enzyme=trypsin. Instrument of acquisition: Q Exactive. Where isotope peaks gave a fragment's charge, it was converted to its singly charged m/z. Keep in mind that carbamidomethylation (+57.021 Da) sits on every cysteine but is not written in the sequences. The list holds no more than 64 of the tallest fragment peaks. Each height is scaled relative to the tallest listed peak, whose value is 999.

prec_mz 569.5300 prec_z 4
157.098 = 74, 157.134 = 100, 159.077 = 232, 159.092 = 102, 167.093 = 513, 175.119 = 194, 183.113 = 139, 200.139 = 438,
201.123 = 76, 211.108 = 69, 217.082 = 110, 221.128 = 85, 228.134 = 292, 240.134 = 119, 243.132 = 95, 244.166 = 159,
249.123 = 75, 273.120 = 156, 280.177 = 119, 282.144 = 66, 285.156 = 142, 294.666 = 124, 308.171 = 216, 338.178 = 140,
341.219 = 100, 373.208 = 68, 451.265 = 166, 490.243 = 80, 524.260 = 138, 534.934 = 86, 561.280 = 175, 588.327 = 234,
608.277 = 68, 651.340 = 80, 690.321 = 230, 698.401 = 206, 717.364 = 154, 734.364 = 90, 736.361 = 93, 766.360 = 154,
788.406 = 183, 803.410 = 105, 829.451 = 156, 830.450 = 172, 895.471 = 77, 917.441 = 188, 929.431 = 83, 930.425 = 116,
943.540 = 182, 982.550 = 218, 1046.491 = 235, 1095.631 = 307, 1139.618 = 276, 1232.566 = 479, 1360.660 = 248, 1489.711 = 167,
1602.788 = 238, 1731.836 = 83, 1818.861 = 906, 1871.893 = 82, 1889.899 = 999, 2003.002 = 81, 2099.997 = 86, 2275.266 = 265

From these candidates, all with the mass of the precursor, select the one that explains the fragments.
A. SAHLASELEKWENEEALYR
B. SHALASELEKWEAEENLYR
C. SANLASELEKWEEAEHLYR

Best fit: C

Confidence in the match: 0.99
Fragment assignments: 175.119 = y1+, 338.178 = y2+, 451.265 = y3+, 588.327 = y4+, 294.666 = y4++, 717.364 = y5+, 788.406 = y6+, 917.441 = y7+, 1046.491 = y8+, 1232.566 = y9+, 1360.660 = y10+, 1489.711 = y11+, 1602.788 = y12+, 534.934 = y12+++, 1731.836 = y13+, 1818.861 = y14+, 1889.899 = y15+, 2003.002 = y16+, 159.077 = b2+, 273.120 = b3+, 608.277 = y9-NH3++, 736.361 = y11-H2O++, 1871.893 = y15-H2O+, 2099.997 = y17-NH3+, 200.139 = internal NL-CO, 217.082 = internal SE, 228.134 = internal NL, 243.132 = internal EL, 159.092 = Imm-W